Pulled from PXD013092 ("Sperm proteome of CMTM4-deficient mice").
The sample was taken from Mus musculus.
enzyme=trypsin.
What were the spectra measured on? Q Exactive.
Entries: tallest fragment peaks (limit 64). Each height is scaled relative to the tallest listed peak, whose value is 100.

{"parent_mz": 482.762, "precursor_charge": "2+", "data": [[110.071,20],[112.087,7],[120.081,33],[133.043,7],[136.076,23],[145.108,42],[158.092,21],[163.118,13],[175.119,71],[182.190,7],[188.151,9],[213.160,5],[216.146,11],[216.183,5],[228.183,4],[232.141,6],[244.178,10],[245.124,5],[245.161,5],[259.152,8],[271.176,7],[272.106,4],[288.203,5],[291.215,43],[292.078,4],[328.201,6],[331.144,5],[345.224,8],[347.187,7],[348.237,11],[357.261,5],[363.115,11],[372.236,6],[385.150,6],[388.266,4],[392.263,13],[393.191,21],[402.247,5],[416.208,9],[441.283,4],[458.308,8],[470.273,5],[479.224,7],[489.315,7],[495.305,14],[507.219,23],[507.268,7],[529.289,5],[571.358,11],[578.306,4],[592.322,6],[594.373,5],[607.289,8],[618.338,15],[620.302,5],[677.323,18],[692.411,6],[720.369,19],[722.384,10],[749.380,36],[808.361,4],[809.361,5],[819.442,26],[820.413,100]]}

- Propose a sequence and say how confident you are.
  (itraq4)-AMC(cam)IGLR (prob. 99%)

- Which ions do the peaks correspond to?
  175.119: y1
288.203: y2
345.224: y3
458.308: y4
618.338: y5
749.380: y6
216.146: b1
347.187: b2
507.219: b3
620.302: b4
677.323: b5
158.092: y1-NH3
271.176: y2-NH3
328.201: y3-NH3
441.283: y4-NH3
188.151: a1
479.224: a3
331.144: internal C(cam)IG
112.087: Imm-R-NH3
133.043: Imm-C(cam)
145.108: cleaved tag